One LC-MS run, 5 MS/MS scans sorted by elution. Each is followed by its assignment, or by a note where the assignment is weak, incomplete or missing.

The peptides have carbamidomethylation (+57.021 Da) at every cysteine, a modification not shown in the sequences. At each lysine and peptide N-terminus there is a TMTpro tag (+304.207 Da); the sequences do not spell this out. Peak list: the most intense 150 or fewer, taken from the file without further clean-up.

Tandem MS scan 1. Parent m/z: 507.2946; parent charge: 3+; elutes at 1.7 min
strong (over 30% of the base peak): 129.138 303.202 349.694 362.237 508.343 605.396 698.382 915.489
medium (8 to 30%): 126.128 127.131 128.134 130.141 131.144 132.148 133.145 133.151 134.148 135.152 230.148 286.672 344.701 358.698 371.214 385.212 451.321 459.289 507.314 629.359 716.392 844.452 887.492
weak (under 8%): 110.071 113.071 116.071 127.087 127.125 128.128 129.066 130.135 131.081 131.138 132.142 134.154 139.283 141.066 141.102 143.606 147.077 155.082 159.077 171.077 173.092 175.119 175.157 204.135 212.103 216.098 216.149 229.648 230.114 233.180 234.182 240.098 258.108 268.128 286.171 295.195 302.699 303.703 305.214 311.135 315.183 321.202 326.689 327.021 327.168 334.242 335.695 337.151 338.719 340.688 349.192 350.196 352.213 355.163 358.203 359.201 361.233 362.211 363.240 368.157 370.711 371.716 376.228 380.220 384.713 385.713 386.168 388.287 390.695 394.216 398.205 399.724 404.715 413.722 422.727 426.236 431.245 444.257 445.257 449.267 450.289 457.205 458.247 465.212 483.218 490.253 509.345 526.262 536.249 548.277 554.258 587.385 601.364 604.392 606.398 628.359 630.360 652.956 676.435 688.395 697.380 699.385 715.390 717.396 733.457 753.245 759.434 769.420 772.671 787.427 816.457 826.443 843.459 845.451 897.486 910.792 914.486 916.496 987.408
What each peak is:
451.32,y1
605.40,y3
303.20,y3 2+
676.44,y4
338.72,y4 2+
733.46,y5
362.24,b1
459.29,b2
629.36,b4
716.39,b5
787.43,b6
844.45,b7
915.49,b8
587.39,y3-H2O
698.38,b5-H2O
769.42,b6-H2O
826.44,b7-H2O
897.49,b8-H2O
334.24,a1
601.36,a4
688.40,a5
759.43,a6
816.46,a7
887.49,a8
127.09,int PG-CO
129.07,int AG
131.08,int SA-CO
141.07,int SA-H2O
155.08,int PG
159.08,int SA
171.08,int P(ox)G
216.10,int GSA
240.10,int P(ox)GS-H2O
258.11,int P(ox)GS
268.13,int PP(ox)G
355.16,int PP(ox)GS
386.17,int P(ox)GSAG
457.21,int P(ox)GSAGA
483.22,int PP(ox)GSAG
305.21,intact tag
126.13,reporter ion
127.13,reporter ion
127.13,reporter ion
128.13,reporter ion
128.13,reporter ion
129.14,reporter ion
130.14,reporter ion
130.14,reporter ion
131.14,reporter ion
131.14,reporter ion
132.14,reporter ion
132.15,reporter ion
133.15,reporter ion
133.15,reporter ion
134.15,reporter ion
134.15,reporter ion
135.15,reporter ion
303.70,y3 2+ 13C
363.24,b1 13C
606.40,y3 13C
630.36,b4 13C
699.39,b5-H2O 13C
717.40,b5 13C
845.45,b7 13C
916.50,b8 13C
Candidate: GPP(ox)GSAGAPGK (75%); alternatively anything else (25%)

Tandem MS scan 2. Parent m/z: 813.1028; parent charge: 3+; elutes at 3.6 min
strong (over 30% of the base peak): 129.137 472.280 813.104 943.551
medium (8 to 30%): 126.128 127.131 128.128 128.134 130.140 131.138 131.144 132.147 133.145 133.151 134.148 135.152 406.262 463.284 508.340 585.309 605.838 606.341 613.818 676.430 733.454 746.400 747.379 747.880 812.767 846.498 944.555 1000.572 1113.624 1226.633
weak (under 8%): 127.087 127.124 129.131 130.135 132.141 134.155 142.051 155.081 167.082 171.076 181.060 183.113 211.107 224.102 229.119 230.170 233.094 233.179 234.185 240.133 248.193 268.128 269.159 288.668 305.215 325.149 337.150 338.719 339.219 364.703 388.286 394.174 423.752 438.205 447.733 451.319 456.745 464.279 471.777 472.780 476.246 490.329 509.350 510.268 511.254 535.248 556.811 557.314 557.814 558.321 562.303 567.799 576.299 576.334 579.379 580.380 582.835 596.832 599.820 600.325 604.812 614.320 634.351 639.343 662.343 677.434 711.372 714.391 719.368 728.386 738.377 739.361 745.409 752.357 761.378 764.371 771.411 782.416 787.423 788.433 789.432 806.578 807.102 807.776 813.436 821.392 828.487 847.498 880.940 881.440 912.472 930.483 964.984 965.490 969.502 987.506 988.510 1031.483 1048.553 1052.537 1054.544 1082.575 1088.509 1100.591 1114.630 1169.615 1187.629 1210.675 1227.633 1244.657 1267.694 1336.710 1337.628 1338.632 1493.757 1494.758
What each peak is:
451.32,y1
508.34,y2
579.38,y3
676.43,y4
338.72,y4 2+
733.45,y5
846.50,y6
423.75,y6 2+
943.55,y7
472.28,y7 2+
1000.57,y8
1113.62,y9
557.31,y9 2+
1210.68,y10
605.84,y10 2+
1267.69,y11
634.35,y11 2+
490.33,y2-H2O
807.10,precursor-H2O 3+
813.10,precursor 3+
268.13,int P(ox)GP
325.15,int GPP(ox)G
535.25,int PP(ox)GPP(ox)G
305.22,intact tag
126.13,reporter ion
127.12,reporter ion
127.13,reporter ion
128.13,reporter ion
128.13,reporter ion
129.13,reporter ion
129.14,reporter ion
130.14,reporter ion
130.14,reporter ion
131.14,reporter ion
131.14,reporter ion
132.14,reporter ion
132.15,reporter ion
133.15,reporter ion
133.15,reporter ion
134.15,reporter ion
134.16,reporter ion
135.15,reporter ion
339.22,y4 2+ 13C
472.78,y7 2+ 13C
557.81,y9 2+ 13C
580.38,y3 13C
606.34,y10 2+ 13C
677.43,y4 13C
813.44,precursor 3+ 13C
847.50,y6 13C
944.56,y7 13C
1114.63,y9 13C
Candidate: VGP(ox)P(ox)GPSGNAGPP(ox)GPP(ox)GPAGK (35%); alternatively VGPP(ox)GP(ox)SGNAGPP(ox)GPP(ox)GPAGK (35%); alternatively anything else (30%)
The doubt is over which residue is modified.

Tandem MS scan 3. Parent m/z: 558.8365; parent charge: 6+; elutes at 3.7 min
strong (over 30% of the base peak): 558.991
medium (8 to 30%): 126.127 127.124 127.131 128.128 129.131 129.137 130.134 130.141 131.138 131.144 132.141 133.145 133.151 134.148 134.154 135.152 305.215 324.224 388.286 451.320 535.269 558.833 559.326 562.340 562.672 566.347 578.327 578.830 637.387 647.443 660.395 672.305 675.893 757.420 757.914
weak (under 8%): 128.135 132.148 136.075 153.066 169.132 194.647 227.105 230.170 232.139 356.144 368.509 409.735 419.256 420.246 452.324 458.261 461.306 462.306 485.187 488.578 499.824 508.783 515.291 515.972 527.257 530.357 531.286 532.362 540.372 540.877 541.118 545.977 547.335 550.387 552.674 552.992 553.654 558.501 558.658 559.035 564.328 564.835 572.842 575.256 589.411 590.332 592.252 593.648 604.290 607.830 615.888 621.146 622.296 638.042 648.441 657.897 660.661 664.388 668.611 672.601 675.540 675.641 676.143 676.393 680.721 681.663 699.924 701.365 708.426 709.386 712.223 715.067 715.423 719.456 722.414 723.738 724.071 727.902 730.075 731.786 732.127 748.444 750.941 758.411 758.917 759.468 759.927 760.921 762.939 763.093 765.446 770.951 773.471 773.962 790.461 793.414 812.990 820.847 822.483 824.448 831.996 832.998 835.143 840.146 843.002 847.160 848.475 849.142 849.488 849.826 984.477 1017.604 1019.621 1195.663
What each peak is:
451.32,y1
550.39,y2
647.44,y3
324.22,y3 2+
540.37,y4 2+
832.00,y9 2+
420.25,b1
535.27,b2
622.30,b3
578.33,b5 2+
843.00,b7 2+
562.34,b7 3+
680.72,b10 3+
723.74,b11 3+
604.29,b3-H2O
356.14,int PEE
485.19,int PEEE
790.46,int EEVK
305.22,intact tag
126.13,reporter ion
127.12,reporter ion
127.13,reporter ion
128.13,reporter ion
128.14,reporter ion
129.13,reporter ion
129.14,reporter ion
130.13,reporter ion
130.14,reporter ion
131.14,reporter ion
131.14,reporter ion
132.14,reporter ion
132.15,reporter ion
133.15,reporter ion
133.15,reporter ion
134.15,reporter ion
134.15,reporter ion
135.15,reporter ion
452.32,y1 13C
540.88,y4 2+ 13C
562.67,b7 3+ 13C
578.83,b5 2+ 13C
648.44,y3 13C
724.07,b11 3+ 13C
Candidate: DDSTKPKPEEEVKPVK picked at isotope +1 (99%)
Modifications: only the fixed ones
Backbone bonds with an ion: 11 of 15

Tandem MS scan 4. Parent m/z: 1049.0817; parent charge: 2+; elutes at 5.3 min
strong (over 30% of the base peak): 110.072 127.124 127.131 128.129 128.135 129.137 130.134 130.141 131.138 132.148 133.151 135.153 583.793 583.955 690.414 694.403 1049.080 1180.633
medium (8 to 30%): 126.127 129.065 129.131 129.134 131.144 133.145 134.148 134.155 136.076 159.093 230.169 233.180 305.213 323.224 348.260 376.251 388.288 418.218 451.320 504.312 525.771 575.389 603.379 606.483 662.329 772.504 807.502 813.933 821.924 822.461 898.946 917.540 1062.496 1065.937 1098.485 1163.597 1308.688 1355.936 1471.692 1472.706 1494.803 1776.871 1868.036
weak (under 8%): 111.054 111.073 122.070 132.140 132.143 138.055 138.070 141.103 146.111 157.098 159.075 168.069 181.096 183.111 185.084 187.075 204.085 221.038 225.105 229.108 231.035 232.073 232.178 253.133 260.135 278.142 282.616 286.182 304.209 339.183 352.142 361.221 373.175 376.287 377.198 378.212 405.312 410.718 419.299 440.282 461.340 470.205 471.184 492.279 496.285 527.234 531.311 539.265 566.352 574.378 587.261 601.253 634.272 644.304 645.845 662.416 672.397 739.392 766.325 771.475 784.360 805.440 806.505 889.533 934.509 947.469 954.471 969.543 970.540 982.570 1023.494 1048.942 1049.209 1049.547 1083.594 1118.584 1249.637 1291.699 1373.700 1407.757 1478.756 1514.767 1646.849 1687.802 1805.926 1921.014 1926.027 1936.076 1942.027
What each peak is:
451.32,y1
566.35,y2
694.40,y3
822.46,y4
969.54,y5
1180.63,y7
1308.69,y8
1407.76,y9
1494.80,y10
376.25,b1
504.31,b2
603.38,b3
690.41,b4
917.54,b6
1646.85,b12
805.44,y4-NH3
1163.60,y7-NH3
645.85,y8-H2O 2+
739.39,y10-NH3 2+
672.40,b4-H2O
771.48,b5-H2O
348.26,a1
575.39,a3
662.42,a4
1049.08,precursor 2+
305.21,intact tag
126.13,reporter ion
127.12,reporter ion
127.13,reporter ion
128.13,reporter ion
128.14,reporter ion
129.13,reporter ion
129.13,reporter ion
129.14,reporter ion
130.13,reporter ion
130.14,reporter ion
131.14,reporter ion
131.14,reporter ion
132.14,reporter ion
132.14,reporter ion
132.15,reporter ion
133.15,reporter ion
133.15,reporter ion
134.15,reporter ion
134.16,reporter ion
135.15,reporter ion
970.54,y5 13C
Candidate: AQVSVQPNFQQDK (99%)
Modifications: only the fixed ones
Precursor error: -1.1 ppm
Backbone bonds with an ion: 11 of 12

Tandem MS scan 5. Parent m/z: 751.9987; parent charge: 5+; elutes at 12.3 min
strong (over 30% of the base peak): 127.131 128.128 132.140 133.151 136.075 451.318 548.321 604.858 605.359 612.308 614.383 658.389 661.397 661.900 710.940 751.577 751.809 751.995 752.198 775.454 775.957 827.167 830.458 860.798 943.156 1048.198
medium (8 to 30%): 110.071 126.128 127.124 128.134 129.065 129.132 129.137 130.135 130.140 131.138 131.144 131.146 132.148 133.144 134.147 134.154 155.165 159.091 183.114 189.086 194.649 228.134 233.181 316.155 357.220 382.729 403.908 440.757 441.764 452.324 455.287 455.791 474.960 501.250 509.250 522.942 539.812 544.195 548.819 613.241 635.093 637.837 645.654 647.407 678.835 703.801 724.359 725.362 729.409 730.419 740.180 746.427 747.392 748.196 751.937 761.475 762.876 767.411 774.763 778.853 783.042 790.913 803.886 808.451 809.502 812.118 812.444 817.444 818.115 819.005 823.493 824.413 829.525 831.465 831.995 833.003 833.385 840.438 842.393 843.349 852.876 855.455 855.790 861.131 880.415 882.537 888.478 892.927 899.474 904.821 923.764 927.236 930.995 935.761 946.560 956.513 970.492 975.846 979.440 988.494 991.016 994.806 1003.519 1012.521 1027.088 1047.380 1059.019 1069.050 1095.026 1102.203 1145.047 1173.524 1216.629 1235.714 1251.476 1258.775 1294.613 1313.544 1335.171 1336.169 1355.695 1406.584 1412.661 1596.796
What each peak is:
451.32,y1
614.38,y2
729.41,y3
830.46,y4
455.29,b3 2+
548.32,b5 2+
604.86,b6 2+
661.40,b7 2+
710.94,b8 2+
775.45,b9 2+
832.00,b10 2+
1027.09,b13 2+
1355.70,b18 2+
812.44,y4-H2O
762.88,y10-NH3 2+
842.39,y11-H2O 2+
539.81,b5-NH3 2+
823.49,b10-NH3 2+
748.20,precursor-NH3 5+
110.07,immonium H
136.08,immonium Y
126.13,reporter ion
127.12,reporter ion
127.13,reporter ion
128.13,reporter ion
128.13,reporter ion
129.13,reporter ion
129.14,reporter ion
130.14,reporter ion
130.14,reporter ion
131.14,reporter ion
131.14,reporter ion
131.15,reporter ion
132.14,reporter ion
132.15,reporter ion
133.14,reporter ion
133.15,reporter ion
134.15,reporter ion
134.15,reporter ion
452.32,y1 13C
455.79,b3 2+ 13C
548.82,b5 2+ 13C
605.36,b6 2+ 13C
661.90,b7 2+ 13C
730.42,y3 13C
775.96,b9 2+ 13C
831.47,y4 13C
Candidate: KGDGEILVELVQYCHTQMDVTDYK picked at isotope +2 (99%)
Modifications: only the fixed ones
Backbone bonds with an ion: 13 of 23

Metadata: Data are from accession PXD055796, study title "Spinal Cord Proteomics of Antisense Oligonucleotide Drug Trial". Derived from Homo sapiens. Sample details: run type: fraction series; material: spinal cord tissue; extract: high-pH reversed-phase peptide fraction; fraction: 87. Proteins were digested with trypsin. The mass spectrometer used was Orbitrap Astral, with HCD as the fragmentation method.